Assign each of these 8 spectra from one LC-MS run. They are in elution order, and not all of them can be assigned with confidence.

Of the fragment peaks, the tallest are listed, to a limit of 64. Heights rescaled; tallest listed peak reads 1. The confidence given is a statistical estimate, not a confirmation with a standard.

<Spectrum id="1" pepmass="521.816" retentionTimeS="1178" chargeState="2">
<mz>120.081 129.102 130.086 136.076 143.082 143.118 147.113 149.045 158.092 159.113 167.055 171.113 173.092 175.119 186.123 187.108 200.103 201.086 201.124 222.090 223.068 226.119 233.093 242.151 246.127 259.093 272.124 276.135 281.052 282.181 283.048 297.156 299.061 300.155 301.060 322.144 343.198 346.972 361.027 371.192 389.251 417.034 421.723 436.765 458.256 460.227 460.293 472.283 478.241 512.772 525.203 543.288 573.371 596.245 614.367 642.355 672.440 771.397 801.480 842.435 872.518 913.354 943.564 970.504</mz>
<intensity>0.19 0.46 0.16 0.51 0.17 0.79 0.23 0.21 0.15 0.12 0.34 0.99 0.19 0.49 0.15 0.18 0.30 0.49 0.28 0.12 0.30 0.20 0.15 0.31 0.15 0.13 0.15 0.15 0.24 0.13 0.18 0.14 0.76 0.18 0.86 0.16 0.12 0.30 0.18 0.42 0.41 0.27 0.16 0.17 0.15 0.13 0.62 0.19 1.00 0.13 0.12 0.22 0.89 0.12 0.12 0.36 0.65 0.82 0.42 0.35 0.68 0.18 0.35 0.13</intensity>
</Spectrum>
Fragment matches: 147.113: y1+ +K | 389.251: y3+ +GK(+57.02) | 460.293: y4+ +A | 573.371: y5+ +I | 672.440: y6+ +V | 801.480: y7+ +E | 872.518: y8+ +A | 436.765: y8++ | 943.564: y9+ +A | 472.283: y9++ | 171.113: b2+ +VA | 242.151: b3+ +A | 371.192: b4+ +E | 129.102: y1-H2O+ | 130.086: y1-NH3+ | 143.118: a2+ | 343.198: a4+ | 272.124: int. AAE | 300.155: int. AEV
Best hit: VAAEVIAGK(+57.02)K (confidence 0.75); or something else (confidence 0.25)

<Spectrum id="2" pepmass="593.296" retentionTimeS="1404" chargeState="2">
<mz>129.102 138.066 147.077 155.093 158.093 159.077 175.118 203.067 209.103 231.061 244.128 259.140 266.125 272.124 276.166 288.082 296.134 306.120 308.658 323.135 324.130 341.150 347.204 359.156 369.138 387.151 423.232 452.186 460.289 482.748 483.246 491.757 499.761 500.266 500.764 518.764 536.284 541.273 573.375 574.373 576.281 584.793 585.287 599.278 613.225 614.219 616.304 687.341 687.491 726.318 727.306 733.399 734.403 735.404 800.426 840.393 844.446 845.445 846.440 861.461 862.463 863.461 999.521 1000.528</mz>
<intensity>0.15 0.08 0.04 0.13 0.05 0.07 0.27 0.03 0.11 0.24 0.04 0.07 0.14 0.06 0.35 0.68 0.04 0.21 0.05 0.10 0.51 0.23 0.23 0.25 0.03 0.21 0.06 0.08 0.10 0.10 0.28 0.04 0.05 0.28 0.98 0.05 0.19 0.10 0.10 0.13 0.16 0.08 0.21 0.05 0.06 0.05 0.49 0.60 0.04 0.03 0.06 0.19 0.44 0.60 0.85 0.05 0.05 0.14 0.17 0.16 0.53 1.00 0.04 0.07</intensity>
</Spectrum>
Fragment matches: 175.118: y1+ +R | 276.166: y2+ +T | 347.204: y3+ +A | 460.289: y4+ +I | 573.375: y5+ +L | 733.399: y6+ +C(+57.02) | 861.461: y7+ +Q | 499.761: y8++ +H | 324.130: b3+ +DAH | 452.186: b4+ +Q | 158.093: y1-NH3+ | 259.140: y2-NH3+ | 844.446: y7-NH3+ | 306.120: b3-H2O+ | 159.077: a2+ | 296.134: a3+ | 500.266: y8++ M+1 | 574.373: y5+ M+1 | 734.403: y6+ M+1 | 845.445: y7-NH3+ M+1 | 862.463: y7+ M+1
Best hit: DAHQC(+57.02)LIATR as its M+1 isotope (confidence 0.99)

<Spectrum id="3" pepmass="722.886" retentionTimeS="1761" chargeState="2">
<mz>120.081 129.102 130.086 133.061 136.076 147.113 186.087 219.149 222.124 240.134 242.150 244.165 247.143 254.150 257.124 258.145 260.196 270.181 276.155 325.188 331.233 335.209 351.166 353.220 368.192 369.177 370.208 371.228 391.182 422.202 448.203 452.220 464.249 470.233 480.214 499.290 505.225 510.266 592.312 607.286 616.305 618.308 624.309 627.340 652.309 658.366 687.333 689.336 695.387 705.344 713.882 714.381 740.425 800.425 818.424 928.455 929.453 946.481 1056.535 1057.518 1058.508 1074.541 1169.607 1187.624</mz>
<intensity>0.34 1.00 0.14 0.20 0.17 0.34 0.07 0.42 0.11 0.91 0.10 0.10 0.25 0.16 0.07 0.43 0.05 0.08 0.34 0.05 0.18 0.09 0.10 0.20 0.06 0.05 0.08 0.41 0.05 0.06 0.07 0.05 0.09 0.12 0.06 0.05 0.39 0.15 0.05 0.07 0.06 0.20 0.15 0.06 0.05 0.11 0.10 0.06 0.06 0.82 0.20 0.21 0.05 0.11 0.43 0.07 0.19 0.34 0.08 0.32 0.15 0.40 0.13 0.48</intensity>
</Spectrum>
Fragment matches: 147.113: y1+ +K | 276.155: y2+ +E | 391.182: y3+ +D | 448.203: y4+ +G | 505.225: y5+ +G | 618.308: y6+ +L | 705.344: y7+ +S | 818.424: y8+ +I | 946.481: y9+ +Q | 1074.541: y10+ +Q | 1187.624: y11+ +I | 658.366: y12++ +K | 258.145: b2+ +EK | 371.228: b3+ +I | 499.290: b4+ +Q | 627.340: b5+ +Q | 740.425: b6+ +I | 1169.607: b11+ | 129.102: y1-H2O+ | 130.086: y1-NH3+ | 687.333: y7-H2O+ | 929.453: y9-NH3+ | 1056.535: y10-H2O+ | 1057.518: y10-NH3+ | 240.134: b2-H2O+ | 353.220: b3-H2O+ | 713.882: precursor-H2O++ | 242.150: int. IQ | 257.124: int. QQ | 370.208: int. IQQ | 714.381: precursor-H2O++ M+1
Best hit: EKIQQISLGGDEK (confidence 0.75); or something else (confidence 0.25)

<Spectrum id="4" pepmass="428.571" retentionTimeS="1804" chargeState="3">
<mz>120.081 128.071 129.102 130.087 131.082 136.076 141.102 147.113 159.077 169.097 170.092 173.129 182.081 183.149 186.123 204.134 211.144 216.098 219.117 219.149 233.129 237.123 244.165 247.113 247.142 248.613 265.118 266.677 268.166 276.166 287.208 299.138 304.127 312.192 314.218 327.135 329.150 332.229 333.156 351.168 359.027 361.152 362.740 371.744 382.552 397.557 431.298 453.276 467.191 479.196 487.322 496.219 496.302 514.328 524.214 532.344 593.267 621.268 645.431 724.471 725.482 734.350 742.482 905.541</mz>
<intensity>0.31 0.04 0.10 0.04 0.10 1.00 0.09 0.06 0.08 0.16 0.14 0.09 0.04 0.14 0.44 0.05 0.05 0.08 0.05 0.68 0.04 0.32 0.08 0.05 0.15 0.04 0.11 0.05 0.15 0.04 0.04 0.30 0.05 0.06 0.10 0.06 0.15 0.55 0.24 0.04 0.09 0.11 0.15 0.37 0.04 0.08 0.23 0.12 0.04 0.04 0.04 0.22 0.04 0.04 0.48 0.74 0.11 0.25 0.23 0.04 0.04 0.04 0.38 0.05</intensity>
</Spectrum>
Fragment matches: 147.113: y1+ +K | 332.229: y2+ +K(+57.02) | 431.298: y3+ +V | 532.344: y4+ +T | 266.677: y4++ | 645.431: y5+ +L | 742.482: y6+ +P | 371.744: y6++ | 905.541: y7+ +Y | 453.276: y7++ | 216.098: b3+ +GGT | 129.102: y1-H2O+ | 130.087: y1-NH3+ | 314.218: y2-H2O+ | 724.471: y6-H2O+ | 362.740: y6-H2O++ | 361.152: b4-H2O+ | 524.214: b5-H2O+ | 621.268: b6-H2O+ | 734.350: b7-H2O+ | 131.082: int. GT-CO | 159.077: int. GT | 183.149: int. PL-CO | 211.144: int. PL | 237.123: int. TY-CO | 265.118: int. TY | 299.138: int. YY-CO | 312.192: int. PLT | 327.135: int. YY | 136.076: Imm-Y
Best hit: GGTYYPLTVK(+57.02)K (confidence 0.75); or something else (confidence 0.25)

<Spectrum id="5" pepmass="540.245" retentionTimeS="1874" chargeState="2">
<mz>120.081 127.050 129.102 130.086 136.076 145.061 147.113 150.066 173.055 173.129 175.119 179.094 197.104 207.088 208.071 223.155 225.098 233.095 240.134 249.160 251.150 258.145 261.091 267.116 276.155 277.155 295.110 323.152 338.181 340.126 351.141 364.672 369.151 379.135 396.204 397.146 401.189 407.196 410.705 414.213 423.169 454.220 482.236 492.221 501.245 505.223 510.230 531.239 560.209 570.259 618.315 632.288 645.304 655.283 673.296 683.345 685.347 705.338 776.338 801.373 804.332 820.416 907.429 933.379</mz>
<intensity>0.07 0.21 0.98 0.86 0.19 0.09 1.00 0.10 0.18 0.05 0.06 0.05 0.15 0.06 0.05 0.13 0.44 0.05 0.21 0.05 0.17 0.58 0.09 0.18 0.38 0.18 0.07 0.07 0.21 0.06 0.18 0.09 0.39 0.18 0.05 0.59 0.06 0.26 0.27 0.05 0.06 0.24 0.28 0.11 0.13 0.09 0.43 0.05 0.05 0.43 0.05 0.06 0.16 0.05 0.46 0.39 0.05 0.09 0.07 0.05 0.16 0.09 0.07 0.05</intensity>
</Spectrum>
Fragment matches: 147.113: y1+ +K | 276.155: y2+ +E | 407.196: y3+ +M | 570.259: y4+ +Y | 683.345: y5+ +I | 410.705: y6++ +H | 907.429: y7+ +S | 454.220: y7++ | 173.055: b2+ +GD | 397.146: b4+ +SH | 510.230: b5+ +I | 673.296: b6+ +Y | 804.332: b7+ +M | 933.379: b8+ +E | 129.102: y1-H2O+ | 130.086: y1-NH3+ | 258.145: y2-H2O+ | 379.135: b4-H2O+ | 492.221: b5-H2O+ | 655.283: b6-H2O+ | 145.061: a2+ | 369.151: a4+ | 482.236: a5+ | 776.338: a7+ | 531.239: precursor-H2O++ | 197.104: int. SH-CO | 207.088: int. SH-H2O | 223.155: int. HI-CO | 225.098: int. SH | 233.095: int. ME-CO | 249.160: int. IY-CO | 251.150: int. HI | 261.091: int. ME | 267.116: int. YM-CO | 277.155: int. IY | 295.110: int. YM | 338.181: int. SHI | 340.126: int. DSH | 414.213: int. HIY | 501.245: int. SHIY | 136.076: Imm-Y
Best hit: GDSHIYMEK (confidence 0.99)

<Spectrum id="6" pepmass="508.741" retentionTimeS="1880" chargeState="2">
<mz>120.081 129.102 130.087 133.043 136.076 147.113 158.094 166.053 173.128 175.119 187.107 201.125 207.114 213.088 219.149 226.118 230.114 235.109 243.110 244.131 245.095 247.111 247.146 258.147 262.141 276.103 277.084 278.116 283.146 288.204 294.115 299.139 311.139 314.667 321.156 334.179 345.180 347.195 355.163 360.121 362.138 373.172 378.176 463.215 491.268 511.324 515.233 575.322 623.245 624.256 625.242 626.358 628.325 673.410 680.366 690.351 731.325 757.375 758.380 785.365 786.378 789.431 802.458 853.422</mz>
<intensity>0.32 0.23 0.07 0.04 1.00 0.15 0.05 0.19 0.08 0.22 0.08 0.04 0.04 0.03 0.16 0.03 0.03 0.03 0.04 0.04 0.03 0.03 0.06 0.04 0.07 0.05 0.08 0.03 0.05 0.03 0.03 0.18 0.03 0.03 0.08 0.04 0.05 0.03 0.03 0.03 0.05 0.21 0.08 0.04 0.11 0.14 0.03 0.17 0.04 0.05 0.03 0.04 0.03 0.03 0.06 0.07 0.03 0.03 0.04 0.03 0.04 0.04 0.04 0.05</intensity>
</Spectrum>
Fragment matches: 147.113: y1+ +K | 575.322: y5+ | 690.351: y6+ +D | 853.422: y7+ +Y | 129.102: y1-H2O+ | 130.087: y1-NH3+ | 201.125: y2-NH3+ | 511.324: y5-CH4SO+ | 299.139: a2+ | 360.121: int. DPM(+15.99) | 136.076: Imm-Y
Best hit: YYDPM(+15.99)IAK (confidence 0.70); or YYDP(+15.99)MIAK (confidence 0.05); or something else (confidence 0.25)
Positional isomers that this scan does not fully resolve.

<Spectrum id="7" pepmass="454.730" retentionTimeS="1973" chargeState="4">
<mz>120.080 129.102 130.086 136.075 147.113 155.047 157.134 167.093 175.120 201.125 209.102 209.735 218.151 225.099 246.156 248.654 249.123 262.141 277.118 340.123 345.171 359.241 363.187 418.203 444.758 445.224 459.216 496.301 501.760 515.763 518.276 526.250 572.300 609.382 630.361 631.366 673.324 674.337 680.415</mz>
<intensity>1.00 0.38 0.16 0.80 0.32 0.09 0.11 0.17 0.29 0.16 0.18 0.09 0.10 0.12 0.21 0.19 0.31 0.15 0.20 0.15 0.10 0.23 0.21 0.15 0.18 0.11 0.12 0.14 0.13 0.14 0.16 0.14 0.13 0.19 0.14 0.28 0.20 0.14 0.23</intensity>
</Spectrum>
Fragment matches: 147.113: y1+ +K | 262.141: y2+ +D | 363.187: y3+ +T | 526.250: y4+ +Y | 673.324: y5+ +F | 459.216: b7++ | 515.763: b8++ +L | 572.300: b9++ +I | 130.086: y1-NH3+ | 345.171: y3-H2O+ | 129.102: a1+ | 120.080: Imm-F | 136.075: Imm-Y
Best hit: (+57.02)-VENKDHHLIFYTDK (confidence 0.30); or VENK(+57.02)DHHLIFYTDK (confidence 0.15); or VENKDHH(+57.02)LIFYTDK (confidence 0.10); or VENKDH(+57.02)HLIFYTDK (confidence 0.10); or something else (confidence 0.35)
Positional isomers that this scan does not fully resolve.

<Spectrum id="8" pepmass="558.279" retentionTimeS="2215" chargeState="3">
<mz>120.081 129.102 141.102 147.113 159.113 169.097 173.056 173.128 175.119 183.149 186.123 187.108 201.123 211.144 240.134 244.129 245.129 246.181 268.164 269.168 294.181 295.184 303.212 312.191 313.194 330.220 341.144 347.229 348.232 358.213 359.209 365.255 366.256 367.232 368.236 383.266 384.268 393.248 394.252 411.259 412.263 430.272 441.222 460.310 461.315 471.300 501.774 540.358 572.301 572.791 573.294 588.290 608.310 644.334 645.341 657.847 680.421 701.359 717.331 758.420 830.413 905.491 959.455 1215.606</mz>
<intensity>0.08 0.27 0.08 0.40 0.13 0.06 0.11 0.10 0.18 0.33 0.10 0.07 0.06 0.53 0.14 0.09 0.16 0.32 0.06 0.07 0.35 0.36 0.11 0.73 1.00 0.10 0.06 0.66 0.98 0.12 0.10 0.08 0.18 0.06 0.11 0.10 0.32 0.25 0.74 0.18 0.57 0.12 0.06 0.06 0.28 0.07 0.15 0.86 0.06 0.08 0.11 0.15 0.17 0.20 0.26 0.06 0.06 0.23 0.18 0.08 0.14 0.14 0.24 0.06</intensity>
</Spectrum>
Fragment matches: 175.119: y1+ +R | 441.222: y3+ +EH | 588.290: y4+ +F | 717.331: y5+ +E | 830.413: y6+ +I | 959.455: y7+ +E | 572.791: y8++ +K(+57.02) | 1215.606: y9+ +A | 608.310: y9++ | 657.847: y10++ +V | 701.359: y11++ +S | 173.056: b2+ +DG | 341.144: b4-H2O+ | 244.129: a3+ | 120.081: Imm-F | 573.294: y8++ M+1
Best hit: DGVSVAK(+57.02)EIEFEHR (confidence 0.40); or something else (confidence 0.60)

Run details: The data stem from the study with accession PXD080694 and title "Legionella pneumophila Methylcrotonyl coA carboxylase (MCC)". Species listed for the study: Legionella pneumophila subsp. pneumophila and Legionella pneumophila subsp. pneumophila str. Philadelphia 1. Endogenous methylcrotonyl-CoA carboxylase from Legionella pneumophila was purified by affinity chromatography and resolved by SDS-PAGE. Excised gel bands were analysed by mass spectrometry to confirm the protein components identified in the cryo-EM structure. Peptides were generated by digestion with trypsin. Tandem mass spectra were obtained on Orbitrap Exploris 240.